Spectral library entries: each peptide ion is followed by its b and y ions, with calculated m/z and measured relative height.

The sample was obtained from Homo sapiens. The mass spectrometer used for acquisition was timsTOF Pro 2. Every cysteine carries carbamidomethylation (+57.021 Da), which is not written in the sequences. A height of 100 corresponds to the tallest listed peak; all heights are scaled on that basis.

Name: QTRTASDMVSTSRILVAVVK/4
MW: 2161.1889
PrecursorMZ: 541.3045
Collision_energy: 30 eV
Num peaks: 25
244.13 90 b4 2+
246.18 46 y2
345.25 35 y3
380.68 88 b7 2+
386.21 11 b3
416.29 96 y4
487.26 46 b4
515.36 32 y5
543.36 60 y10 2+
558.30 33 b5
586.87 58 y11 2+
628.44 28 y6
636.41 88 y12 2+
645.33 39 b6
701.93 65 y13 2+
741.52 21 y7
759.44 72 y14 2+
760.36 100 b7
767.89 9 b14 2+
802.96 50 y15 2+
891.40 72 b8
959.01 52 b18 2+
984.66 6 y9
990.47 61 b9
1172.74 29 y11

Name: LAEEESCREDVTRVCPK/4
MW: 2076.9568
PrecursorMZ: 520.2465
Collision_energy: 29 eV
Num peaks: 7
244.17 95 y2
380.71 54 y6 2+
404.20 52 y3
659.37 100 y5
753.86 64 y12 2+
818.38 46 y13 2+
882.90 74 y14 2+

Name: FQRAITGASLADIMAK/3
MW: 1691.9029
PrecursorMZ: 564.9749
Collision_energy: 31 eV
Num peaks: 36
218.15 6 y2
252.14 8 b4 2+
308.68 5 b5 2+
349.19 16 y3
381.21 9 y7 2+
387.72 9 b7 2+
423.24 6 b8 2+
424.73 7 y8 2+
432.24 6 b3
460.25 8 y9 2+
462.27 11 y4
466.75 15 b9 2+
503.27 12 b4
523.29 10 b10 2+
539.28 7 y11 2+
577.30 30 y5
616.33 6 b12 2+
616.36 24 b5
631.34 7 y13 2+
648.34 100 y6
709.40 7 y14 2+
717.40 8 b6
761.42 34 y7
773.42 4 y15 2+
773.91 8 b15 2+
774.43 51 b7
845.46 36 b8
848.45 34 y8
919.49 5 y9
932.49 26 b9
976.51 21 y10
1045.58 7 b10
1077.56 11 y11
1190.64 4 y12
1231.64 2 b12
1261.68 2 y13

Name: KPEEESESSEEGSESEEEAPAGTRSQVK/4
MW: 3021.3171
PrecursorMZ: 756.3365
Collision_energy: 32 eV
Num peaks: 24
566.74 52 b10 2+
572.31 58 y11 2+
613.28 46 b5
631.26 77 b11 2+
636.83 61 y12 2+
659.77 74 b12 2+
700.31 56 b6
701.35 77 y13 2+
703.28 50 b13 2+
744.87 85 y14 2+
767.80 59 b14 2+
809.39 78 y15 2+
811.32 86 b15 2+
829.36 40 b7
852.91 71 y16 2+
881.42 100 y17 2+
916.39 40 b8
945.94 32 y18 2+
1003.42 41 b9
1010.46 60 y19 2+
1097.49 43 y21 2+
1132.46 68 b10
1261.51 44 b11
1318.53 33 b12

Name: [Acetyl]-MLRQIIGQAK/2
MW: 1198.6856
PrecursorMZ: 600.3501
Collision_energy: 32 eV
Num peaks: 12
218.15 75 y2
346.21 78 y3
403.23 64 y4
443.24 40 b3
516.31 16 y5
571.30 29 b4
684.39 56 b5
757.46 23 y7
797.47 61 b6
854.49 36 b7
982.55 100 b8
1053.59 60 b9

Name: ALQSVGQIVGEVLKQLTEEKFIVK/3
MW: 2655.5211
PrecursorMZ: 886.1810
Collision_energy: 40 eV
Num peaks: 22
313.19 51 b3
400.22 67 b4
499.29 32 b5
556.31 55 b6
634.43 36 y5
681.90 63 y11 2+
684.37 33 b7
763.47 47 y6
787.98 47 y13 2+
797.45 45 b8
892.51 96 y7
896.52 25 b9
930.55 63 y16 2+
987.09 45 y17 2+
993.56 30 y8
1051.12 37 y18 2+
1079.63 100 y19 2+
1106.65 56 y9
1129.16 73 y20 2+
1172.68 69 y21 2+
1234.70 35 y10
1236.71 52 y22 2+

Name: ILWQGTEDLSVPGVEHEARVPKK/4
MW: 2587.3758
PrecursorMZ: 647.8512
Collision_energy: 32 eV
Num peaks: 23
372.26 34 y3
471.33 19 y4
482.79 36 y8 2+
541.31 35 b4
596.84 45 y10 2+
598.33 32 b5
625.35 47 y11 2+
673.88 100 y12 2+
698.47 32 y6
723.41 30 y13 2+
766.93 66 y14 2+
823.47 24 y15 2+
827.51 32 y7
828.43 30 b7
880.99 24 y16 2+
943.45 28 b8
964.57 28 y8
981.48 38 b18 2+
1024.54 32 y19 2+
1056.54 18 b9
1093.61 22 y9
1143.57 32 b10
1242.64 22 b11

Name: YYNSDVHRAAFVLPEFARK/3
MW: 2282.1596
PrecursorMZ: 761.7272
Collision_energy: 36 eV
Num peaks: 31
374.21 75 y6 2+
430.75 29 y7 2+
441.18 32 b3
518.24 26 b8 2+
521.32 26 y4
553.75 42 b9 2+
553.82 52 y9 2+
589.27 55 b10 2+
643.24 27 b5
650.36 13 y5
662.81 66 b11 2+
702.91 19 y12 2+
712.34 100 b12 2+
747.41 51 y6
768.88 53 b13 2+
817.41 40 b14 2+
820.97 38 y14 2+
860.50 40 y7
878.49 52 y15 2+
879.36 43 b7
881.93 29 b15 2+
922.00 37 y16 2+
959.57 28 y8
979.02 36 y17 2+
1035.46 25 b8
1060.56 30 y18 2+
1069.03 26 b18 2+
1106.64 22 y9
1177.67 20 y10
1324.61 7 b11
1536.76 10 b13

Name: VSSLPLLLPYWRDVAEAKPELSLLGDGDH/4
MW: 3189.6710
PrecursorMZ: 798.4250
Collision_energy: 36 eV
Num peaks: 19
274.14 100 b3
387.22 47 b4
443.15 32 y4
484.28 45 b5
500.17 54 y5
576.78 74 y11 2+
597.36 39 b6
613.26 71 y6
726.34 61 y7
776.39 79 y15 2+
813.37 37 y8
926.46 51 y9
1055.50 56 y10
1152.55 38 y11
1184.58 54 y21 2+
1241.12 45 y22 2+
1280.65 33 y12
1297.67 47 y23 2+
1402.73 13 y25 2+